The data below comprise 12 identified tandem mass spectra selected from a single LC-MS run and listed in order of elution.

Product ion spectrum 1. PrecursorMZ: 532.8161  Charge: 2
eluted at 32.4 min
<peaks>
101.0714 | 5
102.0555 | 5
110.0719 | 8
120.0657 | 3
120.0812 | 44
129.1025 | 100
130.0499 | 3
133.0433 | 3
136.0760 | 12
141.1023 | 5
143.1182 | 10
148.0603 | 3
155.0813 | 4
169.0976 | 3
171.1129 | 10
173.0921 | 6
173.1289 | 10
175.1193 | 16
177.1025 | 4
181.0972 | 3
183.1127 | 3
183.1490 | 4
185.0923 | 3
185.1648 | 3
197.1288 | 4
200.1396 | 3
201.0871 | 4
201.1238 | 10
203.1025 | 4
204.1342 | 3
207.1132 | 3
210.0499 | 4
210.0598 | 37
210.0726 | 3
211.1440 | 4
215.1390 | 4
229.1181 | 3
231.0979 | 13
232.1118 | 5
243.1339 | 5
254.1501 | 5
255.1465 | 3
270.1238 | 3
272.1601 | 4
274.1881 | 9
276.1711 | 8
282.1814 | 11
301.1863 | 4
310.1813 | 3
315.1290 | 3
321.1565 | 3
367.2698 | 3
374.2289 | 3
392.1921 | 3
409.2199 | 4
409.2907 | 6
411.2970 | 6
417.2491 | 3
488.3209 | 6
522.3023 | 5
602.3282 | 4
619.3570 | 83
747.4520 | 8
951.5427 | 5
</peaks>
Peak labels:
ion	m/z
y1+ +R	175.12
y3+ +AY	409.22
y4+ +L	522.30
y5+ +P	619.36
y5++	310.18
y6+ +K	747.45
y6++	374.23
y8+ +GF	951.54
b2+ +LG	171.11
y2-NH3+	321.16
y3-NH3+	392.19
y5-NH3+	602.33
a2+	143.12
PLA internal	282.18
imm F	120.08
imm Y	136.08
Top hit: LGFKPLAYR, 99%

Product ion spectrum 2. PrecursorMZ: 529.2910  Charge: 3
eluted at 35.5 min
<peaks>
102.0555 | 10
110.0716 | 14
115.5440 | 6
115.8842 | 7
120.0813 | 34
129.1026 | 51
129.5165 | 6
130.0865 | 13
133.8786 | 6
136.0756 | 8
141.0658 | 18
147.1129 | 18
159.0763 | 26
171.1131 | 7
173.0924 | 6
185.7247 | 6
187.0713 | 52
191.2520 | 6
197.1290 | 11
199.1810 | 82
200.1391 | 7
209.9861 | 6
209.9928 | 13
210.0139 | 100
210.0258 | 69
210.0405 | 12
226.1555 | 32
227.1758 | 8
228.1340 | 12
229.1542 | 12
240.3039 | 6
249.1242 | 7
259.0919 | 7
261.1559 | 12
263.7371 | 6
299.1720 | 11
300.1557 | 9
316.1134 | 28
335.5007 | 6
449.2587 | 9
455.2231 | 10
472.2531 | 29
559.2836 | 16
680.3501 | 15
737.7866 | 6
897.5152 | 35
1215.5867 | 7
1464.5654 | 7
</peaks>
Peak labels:
ion	m/z
y1+ +K	147.11
y2+ +N	261.16
y4+ +PN	472.25
y5+ +S	559.28
y8+ +PKI	897.52
y8++	449.26
y12++	680.35
b2+ +LL	227.18
y1-H2O+	129.10
y1-NH3+	130.09
y4-NH3+	455.22
a2+	199.18
LGE internal	300.16
GEE internal	316.11
imm E	102.06
imm F	120.08
Top hit: LLGEEFPKISPNNK, 90%

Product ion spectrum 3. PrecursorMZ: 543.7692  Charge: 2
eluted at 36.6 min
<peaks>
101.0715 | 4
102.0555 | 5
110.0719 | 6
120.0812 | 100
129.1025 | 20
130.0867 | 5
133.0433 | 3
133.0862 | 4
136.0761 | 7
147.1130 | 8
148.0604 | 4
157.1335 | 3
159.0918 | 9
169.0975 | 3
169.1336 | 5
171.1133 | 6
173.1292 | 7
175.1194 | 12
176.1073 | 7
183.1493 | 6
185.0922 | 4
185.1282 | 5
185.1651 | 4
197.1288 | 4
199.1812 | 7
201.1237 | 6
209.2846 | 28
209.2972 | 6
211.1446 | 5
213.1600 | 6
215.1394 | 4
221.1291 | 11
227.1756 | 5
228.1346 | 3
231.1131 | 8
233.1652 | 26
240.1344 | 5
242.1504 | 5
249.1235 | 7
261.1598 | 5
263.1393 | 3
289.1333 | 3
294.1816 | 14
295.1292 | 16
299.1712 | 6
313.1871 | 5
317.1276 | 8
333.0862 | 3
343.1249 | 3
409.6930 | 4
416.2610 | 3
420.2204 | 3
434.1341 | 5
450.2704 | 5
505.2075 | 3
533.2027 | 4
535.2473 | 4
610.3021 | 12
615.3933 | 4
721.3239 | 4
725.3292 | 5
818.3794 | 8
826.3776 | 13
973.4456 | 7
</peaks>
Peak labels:
ion	m/z
y1+ +K	147.11
y2+ +F	294.18
y4+ +GV	450.27
y5+ +C[Carbamidomethyl]	610.30
y6+ +D	725.33
y7+ +T	826.38
y8+ +F	973.45
b2+ +IF	261.16
y1-H2O+	129.10
y1-NH3+	130.09
a2+	233.17
C[Carbamidomethyl]GV internal	317.13
DC[Carbamidomethyl]G internal	333.09
TDC[Carbamidomethyl]G internal	434.13
imm F	120.08
imm C(cam)	133.04
Top hit: IFTDC[Carbamidomethyl]GVFK, 99%

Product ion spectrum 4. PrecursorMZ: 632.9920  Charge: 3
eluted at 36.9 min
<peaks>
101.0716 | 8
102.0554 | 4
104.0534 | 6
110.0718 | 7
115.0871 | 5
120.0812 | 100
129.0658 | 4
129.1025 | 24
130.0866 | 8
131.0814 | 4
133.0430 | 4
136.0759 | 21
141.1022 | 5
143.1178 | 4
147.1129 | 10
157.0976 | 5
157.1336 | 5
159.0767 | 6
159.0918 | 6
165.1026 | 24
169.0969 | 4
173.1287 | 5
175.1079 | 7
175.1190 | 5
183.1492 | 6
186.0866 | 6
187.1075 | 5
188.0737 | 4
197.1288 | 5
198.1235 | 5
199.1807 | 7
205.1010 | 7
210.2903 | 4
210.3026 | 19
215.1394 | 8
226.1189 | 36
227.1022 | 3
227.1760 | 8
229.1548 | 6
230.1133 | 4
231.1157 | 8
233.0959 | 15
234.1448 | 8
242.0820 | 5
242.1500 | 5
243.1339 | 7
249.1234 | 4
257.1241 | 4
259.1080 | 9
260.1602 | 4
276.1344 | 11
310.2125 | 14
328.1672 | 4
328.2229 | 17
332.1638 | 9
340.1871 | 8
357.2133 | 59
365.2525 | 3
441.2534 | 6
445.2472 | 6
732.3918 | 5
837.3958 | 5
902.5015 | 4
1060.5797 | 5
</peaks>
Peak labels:
ion	m/z
y1+ +K	147.11
y2+ +S	234.14
y6+	732.39
y8+ +AV	902.50
y10+ +SA	1060.58
b2+ +FQ	276.13
b8+	837.40
y1-H2O+	129.10
y1-NH3+	130.09
b2-NH3+	259.11
SAA internal	230.11
AAV internal	242.15
AGQ internal	257.12
AVNR internal	441.25
imm Q	101.07
imm E	102.06
imm F	120.08
Top hit: FQSAAGQFSAAVNRVESK, 90%

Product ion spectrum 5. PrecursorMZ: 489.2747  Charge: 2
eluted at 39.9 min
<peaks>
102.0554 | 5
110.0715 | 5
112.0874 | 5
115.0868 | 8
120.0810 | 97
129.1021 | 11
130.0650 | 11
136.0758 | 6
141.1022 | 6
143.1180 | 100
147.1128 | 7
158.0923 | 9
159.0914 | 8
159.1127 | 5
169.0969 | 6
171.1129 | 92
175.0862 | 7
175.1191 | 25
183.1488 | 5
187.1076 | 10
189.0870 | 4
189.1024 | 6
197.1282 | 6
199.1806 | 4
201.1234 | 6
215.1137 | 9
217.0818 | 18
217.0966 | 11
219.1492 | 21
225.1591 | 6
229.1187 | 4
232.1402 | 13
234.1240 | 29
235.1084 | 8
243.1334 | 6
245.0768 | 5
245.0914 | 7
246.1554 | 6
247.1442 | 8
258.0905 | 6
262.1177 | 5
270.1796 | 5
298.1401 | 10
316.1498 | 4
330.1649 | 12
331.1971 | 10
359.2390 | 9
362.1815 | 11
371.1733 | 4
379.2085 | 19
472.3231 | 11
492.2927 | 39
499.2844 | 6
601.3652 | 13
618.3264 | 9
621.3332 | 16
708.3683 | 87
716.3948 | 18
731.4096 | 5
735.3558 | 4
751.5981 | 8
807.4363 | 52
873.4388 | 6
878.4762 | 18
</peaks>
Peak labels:
ion	m/z
y1+ +R	175.12
y2+ +G	232.14
y3+ +F	379.21
y4+ +L	492.29
y5+ +E	621.33
y6+ +S	708.37
y7+ +V	807.44
y8+ +A	878.48
b2+ +VA	171.11
b3+ +V	270.18
y1-NH3+	158.09
y2-NH3+	215.11
y3-NH3+	362.18
a2+	143.12
VS-CO internal	159.11
VS-H2O internal	169.10
VS internal	187.11
SE-CO internal	189.09
SE internal	217.08
EL internal	243.13
VSE-H2O internal	298.14
VSE internal	316.15
SEL internal	330.16
imm E	102.06
imm R-NH3	112.09
imm F	120.08
Top hit: VAVSELFGR, 99%

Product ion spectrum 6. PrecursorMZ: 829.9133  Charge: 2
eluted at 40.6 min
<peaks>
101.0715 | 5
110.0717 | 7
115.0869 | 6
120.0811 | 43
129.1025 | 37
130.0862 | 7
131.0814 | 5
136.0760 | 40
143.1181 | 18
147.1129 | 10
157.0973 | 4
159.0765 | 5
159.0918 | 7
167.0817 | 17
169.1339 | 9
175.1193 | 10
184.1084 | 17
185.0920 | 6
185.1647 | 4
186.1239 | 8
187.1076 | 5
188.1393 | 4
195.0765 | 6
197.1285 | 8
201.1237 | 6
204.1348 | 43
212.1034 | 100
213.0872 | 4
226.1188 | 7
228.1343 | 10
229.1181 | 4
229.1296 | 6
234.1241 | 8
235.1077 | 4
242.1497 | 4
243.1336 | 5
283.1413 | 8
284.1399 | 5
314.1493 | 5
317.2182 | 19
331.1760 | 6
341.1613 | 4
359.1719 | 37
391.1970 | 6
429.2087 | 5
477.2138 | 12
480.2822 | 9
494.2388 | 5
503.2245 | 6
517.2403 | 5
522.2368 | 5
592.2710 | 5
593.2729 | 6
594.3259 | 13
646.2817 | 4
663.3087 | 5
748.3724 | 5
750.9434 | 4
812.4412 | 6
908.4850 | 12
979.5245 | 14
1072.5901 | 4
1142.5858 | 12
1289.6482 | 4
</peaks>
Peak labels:
ion	m/z
y1+ +K	147.11
y2+ +G	204.13
y3+ +I	317.22
y4+ +Y	480.28
y5+ +N	594.33
y8+ +SNL	908.49
y9+ +A	979.52
y10+ +Y	1142.59
y11+ +F	1289.65
b2+ +AS	159.08
b5+ +PNF	517.24
y1-H2O+	129.10
y1-NH3+	130.09
y2-H2O+	186.12
y2-NH3+	187.11
a2+	131.08
a3+	228.13
PNF internal	359.17
LNY internal	391.20
SNLN internal	429.21
PNFY internal	522.24
PNFYA internal	593.27
imm F	120.08
imm Y	136.08
Top hit: ASPNFYASNLNYIGK, 99%

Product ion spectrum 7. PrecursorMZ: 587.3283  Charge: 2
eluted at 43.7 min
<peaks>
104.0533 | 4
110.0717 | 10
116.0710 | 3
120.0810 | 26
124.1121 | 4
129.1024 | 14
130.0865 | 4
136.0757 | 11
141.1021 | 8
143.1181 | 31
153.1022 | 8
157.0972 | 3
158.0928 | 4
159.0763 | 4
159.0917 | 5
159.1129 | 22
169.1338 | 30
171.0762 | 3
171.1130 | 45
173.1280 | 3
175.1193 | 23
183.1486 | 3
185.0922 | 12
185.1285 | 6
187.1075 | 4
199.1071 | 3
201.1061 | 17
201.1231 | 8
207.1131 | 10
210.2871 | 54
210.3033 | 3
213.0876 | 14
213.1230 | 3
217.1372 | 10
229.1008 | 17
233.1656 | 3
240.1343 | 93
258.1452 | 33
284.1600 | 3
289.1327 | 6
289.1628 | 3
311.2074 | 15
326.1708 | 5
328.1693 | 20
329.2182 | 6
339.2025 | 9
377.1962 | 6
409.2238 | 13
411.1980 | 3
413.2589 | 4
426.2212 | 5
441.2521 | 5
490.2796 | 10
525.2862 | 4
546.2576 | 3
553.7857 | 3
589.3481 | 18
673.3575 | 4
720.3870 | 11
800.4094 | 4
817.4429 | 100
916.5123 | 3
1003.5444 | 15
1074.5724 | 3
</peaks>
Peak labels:
ion	m/z
y1+ +R	175.12
y3+ +AM	377.20
y4+ +L	490.28
y5+ +V	589.35
y6+ +M	720.39
y7+ +P	817.44
y7++	409.22
y8+ +V	916.51
y9+ +S	1003.54
y10+ +A	1074.57
b2+ +VA	171.11
b3+ +S	258.15
y1-NH3+	158.09
y2-NH3+	289.13
y7-NH3+	800.41
b2-H2O+	153.10
b3-H2O+	240.13
b4-H2O+	339.20
a2+	143.12
AS internal	159.08
SV-CO internal	159.11
LA internal	185.13
SV internal	187.11
PM-CO internal	201.11
PM internal	229.10
SVP internal	284.16
VPM internal	328.17
PMVL internal	441.25
imm M	104.05
Top hit: VASVPMVLAMR, 99%

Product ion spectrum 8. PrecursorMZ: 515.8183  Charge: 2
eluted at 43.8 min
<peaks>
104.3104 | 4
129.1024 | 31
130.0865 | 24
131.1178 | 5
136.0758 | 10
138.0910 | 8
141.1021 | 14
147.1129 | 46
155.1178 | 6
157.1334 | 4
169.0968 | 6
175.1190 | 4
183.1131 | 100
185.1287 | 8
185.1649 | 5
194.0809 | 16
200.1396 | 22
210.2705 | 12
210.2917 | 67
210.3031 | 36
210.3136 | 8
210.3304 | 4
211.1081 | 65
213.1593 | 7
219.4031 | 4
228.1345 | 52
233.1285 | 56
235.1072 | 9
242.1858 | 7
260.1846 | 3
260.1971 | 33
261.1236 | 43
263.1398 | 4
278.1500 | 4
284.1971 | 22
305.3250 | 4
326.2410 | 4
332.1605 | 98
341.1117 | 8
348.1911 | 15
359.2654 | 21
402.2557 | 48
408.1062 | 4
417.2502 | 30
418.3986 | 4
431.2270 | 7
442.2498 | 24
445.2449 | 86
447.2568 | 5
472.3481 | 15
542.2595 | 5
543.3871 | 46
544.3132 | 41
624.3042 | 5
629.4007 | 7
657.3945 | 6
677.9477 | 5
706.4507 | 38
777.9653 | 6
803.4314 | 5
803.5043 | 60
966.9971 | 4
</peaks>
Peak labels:
ion	m/z
y1+ +K	147.11
y2+ +L	260.20
y3+ +V	359.27
y4+ +L	472.35
y5+ +A	543.39
y6+ +Y	706.45
y7+ +P	803.50
y7++	402.26
b2+ +LN	228.13
y1-H2O+	129.10
y1-NH3+	130.09
y2-H2O+	242.19
b2-NH3+	211.11
b5-NH3+	542.26
a2+	200.14
ALV internal	284.20
PYA internal	332.16
YAL internal	348.19
PYAL internal	445.24
PYALV internal	544.31
PYALVL internal	657.39
imm Y	136.08
Top hit: LNPYALVLK, 99%

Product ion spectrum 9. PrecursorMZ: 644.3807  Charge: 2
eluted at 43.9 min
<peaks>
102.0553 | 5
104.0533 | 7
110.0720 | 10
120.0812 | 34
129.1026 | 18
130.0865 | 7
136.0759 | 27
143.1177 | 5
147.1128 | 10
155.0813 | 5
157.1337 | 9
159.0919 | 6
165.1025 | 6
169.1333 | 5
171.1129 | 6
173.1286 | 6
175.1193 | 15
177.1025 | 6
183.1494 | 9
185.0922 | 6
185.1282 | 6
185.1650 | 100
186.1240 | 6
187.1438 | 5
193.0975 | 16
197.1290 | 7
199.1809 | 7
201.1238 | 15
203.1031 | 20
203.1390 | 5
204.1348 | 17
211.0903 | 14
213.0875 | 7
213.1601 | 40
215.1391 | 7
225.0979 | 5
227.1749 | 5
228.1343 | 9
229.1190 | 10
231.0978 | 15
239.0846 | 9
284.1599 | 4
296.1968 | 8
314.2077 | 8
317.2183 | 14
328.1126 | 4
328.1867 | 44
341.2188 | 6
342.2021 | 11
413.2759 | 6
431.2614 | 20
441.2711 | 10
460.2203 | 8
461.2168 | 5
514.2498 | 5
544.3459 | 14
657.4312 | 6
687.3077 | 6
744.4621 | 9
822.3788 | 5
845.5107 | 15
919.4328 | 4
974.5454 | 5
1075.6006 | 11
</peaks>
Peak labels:
ion	m/z
y1+ +K	147.11
y2+ +G	204.13
y3+ +L	317.22
y4+ +N	431.26
y5+ +L	544.35
y6+ +L	657.43
y7+ +S	744.46
y8+ +T	845.51
y9+ +E	974.55
y10+ +T	1075.60
b2+ +VL	213.16
b3+ +T	314.21
y1-H2O+	129.10
y1-NH3+	130.09
y2-H2O+	186.12
b3-H2O+	296.20
a2+	185.17
LLN internal	341.22
imm E	102.06
Top hit: VLTETSLLNLGK, 99%

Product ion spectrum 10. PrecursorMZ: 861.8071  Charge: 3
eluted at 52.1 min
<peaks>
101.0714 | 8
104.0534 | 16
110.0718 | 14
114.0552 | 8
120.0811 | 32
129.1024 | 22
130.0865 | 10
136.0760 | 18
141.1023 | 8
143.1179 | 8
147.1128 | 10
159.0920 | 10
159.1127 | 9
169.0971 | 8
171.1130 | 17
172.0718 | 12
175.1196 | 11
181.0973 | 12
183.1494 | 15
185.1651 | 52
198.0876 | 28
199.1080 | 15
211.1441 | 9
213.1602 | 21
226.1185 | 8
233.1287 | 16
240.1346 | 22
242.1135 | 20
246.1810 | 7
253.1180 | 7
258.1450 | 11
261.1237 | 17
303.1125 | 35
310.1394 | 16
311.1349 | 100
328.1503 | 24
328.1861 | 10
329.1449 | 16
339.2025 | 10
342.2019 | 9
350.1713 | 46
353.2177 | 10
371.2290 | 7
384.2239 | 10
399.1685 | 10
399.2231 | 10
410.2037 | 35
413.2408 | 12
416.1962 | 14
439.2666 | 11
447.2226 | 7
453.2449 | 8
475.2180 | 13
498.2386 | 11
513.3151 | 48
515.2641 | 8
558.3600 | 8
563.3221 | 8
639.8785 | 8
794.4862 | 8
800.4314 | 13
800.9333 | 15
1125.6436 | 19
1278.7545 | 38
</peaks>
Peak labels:
ion	m/z
y1+ +K	147.11
y2+ +V	246.18
y3++ +A	159.11
y5+ +QL	558.36
y7+ +HV	794.49
y10+ +PAY	1125.64
y10++	563.32
y14++	800.43
b2+ +LV	213.16
b4+ +NG	384.22
b5+ +M	515.26
y1-H2O+	129.10
y1-NH3+	130.09
b5-NH3+	498.24
a2+	185.17
VAS-H2O internal	240.13
VAS internal	258.15
NGM internal	303.11
PTE-H2O internal	310.14
PTE internal	328.15
LVAS internal	371.23
NGML internal	416.20
PTEF internal	475.22
imm Q	101.07
imm M	104.05
imm H	110.07
imm F	120.08
imm Y	136.08
y14++ isotope	800.93
Top hit: LVNGMLVASVPTEFPAYHVQLAVK, 90%

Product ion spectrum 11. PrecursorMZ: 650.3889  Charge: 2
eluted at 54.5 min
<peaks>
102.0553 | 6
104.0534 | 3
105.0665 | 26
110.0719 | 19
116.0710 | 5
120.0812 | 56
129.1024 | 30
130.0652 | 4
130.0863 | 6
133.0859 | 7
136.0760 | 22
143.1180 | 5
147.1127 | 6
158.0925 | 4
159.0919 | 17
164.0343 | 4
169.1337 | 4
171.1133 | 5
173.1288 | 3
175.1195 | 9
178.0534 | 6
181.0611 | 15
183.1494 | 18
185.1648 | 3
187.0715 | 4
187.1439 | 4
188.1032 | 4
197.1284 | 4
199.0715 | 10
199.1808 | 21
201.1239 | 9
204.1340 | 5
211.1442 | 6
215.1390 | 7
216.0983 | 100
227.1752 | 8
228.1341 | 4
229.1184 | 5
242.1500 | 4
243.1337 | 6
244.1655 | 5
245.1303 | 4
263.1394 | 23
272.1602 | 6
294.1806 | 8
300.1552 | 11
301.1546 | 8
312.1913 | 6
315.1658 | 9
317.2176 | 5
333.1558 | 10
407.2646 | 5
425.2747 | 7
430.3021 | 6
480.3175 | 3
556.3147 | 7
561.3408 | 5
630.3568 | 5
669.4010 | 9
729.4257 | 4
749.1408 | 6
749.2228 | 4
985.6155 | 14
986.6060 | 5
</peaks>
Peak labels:
ion	m/z
y1+ +K	147.11
y2+ +G	204.13
y3+ +L	317.22
y4+ +L	430.30
y5+ +M	561.34
y9+	985.62
b2+ +SQ	216.10
b3+ +V	315.17
y1-H2O+	129.10
y1-NH3+	130.09
b2-NH3+	199.07
a2+	188.10
PLT-H2O internal	294.18
PLT internal	312.19
PLTL internal	425.27
PLTLM internal	556.31
PLTLML internal	669.40
imm M	104.05
Top hit: SQVPLTLMLLGK, 99%

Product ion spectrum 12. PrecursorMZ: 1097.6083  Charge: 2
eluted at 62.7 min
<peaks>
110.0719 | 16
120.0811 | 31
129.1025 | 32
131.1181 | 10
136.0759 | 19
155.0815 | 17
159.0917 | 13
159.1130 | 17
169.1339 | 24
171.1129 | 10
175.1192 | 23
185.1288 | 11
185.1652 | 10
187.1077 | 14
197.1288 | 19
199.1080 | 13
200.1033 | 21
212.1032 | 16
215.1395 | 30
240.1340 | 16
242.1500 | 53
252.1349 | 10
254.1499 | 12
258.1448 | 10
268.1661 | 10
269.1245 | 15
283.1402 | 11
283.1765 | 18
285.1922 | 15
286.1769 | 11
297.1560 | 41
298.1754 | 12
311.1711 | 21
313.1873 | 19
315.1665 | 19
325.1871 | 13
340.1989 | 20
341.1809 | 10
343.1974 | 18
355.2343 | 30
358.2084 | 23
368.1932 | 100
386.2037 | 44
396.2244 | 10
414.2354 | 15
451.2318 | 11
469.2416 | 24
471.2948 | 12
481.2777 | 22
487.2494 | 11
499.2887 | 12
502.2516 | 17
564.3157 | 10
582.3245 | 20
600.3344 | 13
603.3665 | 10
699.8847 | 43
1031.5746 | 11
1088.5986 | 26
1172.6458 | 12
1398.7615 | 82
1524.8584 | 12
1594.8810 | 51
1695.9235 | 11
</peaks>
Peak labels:
ion	m/z
y1+ +R	175.12
y5+	603.37
y9+	1031.57
y10+ +G	1088.60
y14+	1398.76
y14++	699.88
y16+ +PV	1594.88
y17+ +T	1695.92
b2+ +SV	187.11
b3+ +A	258.14
b4+ +G	315.17
b5+ +A	386.20
b6+ +I	499.29
b7+ +T	600.33
b3-H2O+	240.13
b4-H2O+	297.16
b5-H2O+	368.19
b6-H2O+	481.28
b7-H2O+	582.32
a2+	159.11
a5+	358.21
a6+	471.29
PG internal	155.08
PV-CO internal	169.13
VA internal	171.11
AI internal	185.13
PV internal	197.13
TP internal	199.11
AGA internal	200.10
PGG internal	212.10
IT internal	215.14
GAI internal	242.15
VPG internal	254.15
AIT-H2O internal	268.17
AIT internal	286.18
TPV internal	298.18
VPGG internal	311.17
AGAI internal	313.19
GAIT internal	343.20
Top hit: SVAGAITPVPGGVGPMTVAMLLR, 99%

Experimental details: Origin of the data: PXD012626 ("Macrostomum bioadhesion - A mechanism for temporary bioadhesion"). Biological source: Macrostomum lignano. The proteins underwent trypsin digestion. Fragmentation by HCD; spectra measured on Q Exactive.